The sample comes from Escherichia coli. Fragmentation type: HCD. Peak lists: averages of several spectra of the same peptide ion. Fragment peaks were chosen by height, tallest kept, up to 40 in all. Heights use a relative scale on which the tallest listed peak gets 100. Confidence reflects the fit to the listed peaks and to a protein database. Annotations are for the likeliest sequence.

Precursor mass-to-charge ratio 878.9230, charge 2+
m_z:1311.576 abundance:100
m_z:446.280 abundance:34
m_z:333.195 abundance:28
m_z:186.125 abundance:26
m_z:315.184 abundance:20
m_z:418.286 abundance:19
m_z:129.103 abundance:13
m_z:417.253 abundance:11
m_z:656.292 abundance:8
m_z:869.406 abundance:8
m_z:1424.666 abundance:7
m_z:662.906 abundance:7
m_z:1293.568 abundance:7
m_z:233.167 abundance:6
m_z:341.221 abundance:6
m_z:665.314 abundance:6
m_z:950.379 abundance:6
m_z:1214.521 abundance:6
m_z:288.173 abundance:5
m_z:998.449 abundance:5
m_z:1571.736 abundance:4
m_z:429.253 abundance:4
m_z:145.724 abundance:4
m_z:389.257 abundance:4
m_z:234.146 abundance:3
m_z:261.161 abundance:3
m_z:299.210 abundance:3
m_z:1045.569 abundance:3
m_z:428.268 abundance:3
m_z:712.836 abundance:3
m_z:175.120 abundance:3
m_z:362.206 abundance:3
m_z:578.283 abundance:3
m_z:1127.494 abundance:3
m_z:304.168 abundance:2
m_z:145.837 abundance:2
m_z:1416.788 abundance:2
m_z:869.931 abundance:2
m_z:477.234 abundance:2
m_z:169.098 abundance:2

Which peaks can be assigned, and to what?
129.10 (y1-H2O), 169.10 (b2-NH3), 186.13 (b2), 233.17 (int. FI-CO), 234.15 (y2), 261.16 (int. FI), 315.18 (b3-H2O), 333.20 (b3), 362.21 (y3), 389.26 (int. KFI), 418.29 (a4), 428.27 (b4-H2O), 429.25 (b4-NH3), 446.28 (b4), 477.23 (y4), 578.28 (y5), 656.29 (y12^2), 665.31 (y6), 712.84 (y13^2), 869.41 (y8), 869.93 (precursor-H2O^2), 998.45 (y9), 1127.49 (y10), 1214.52 (y11), 1293.57 (y12-H2O), 1311.58 (y12), 1424.67 (y13), 1571.74 (y14)

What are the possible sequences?
GKFIPSEEGFSTDQSK - secure

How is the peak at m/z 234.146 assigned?
Ion: y2. m/z: 234.146. Corresponds to the last 2 residues (SK), charge 1+.

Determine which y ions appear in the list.
y2, y3, y4, y5, y6, y8, y9, y10, y11, y12, y13 and y14.

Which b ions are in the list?
b2, b3 and b4.